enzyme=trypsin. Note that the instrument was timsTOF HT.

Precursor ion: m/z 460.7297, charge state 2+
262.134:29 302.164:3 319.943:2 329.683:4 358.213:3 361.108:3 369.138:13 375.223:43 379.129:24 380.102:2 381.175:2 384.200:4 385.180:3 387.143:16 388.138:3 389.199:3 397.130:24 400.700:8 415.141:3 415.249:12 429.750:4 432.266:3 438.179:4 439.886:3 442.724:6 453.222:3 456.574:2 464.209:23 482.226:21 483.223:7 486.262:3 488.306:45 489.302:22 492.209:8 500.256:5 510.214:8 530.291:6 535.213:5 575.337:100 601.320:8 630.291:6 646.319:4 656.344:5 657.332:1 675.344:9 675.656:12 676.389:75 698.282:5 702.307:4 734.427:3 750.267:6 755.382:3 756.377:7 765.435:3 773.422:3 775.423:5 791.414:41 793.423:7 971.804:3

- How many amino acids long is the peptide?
  8 residues in total.

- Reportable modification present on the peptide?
  No.

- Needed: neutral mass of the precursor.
  The m/z less the proton mass (1.00728), all multiplied by 2, is 919.445 Da.

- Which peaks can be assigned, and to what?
  375.223: y3; 488.306: y4; 575.337: y5; 676.389: y6; 791.414: y7; 415.141: b4-H2O

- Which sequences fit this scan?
  1) EDTSLLDK [confident, 99%]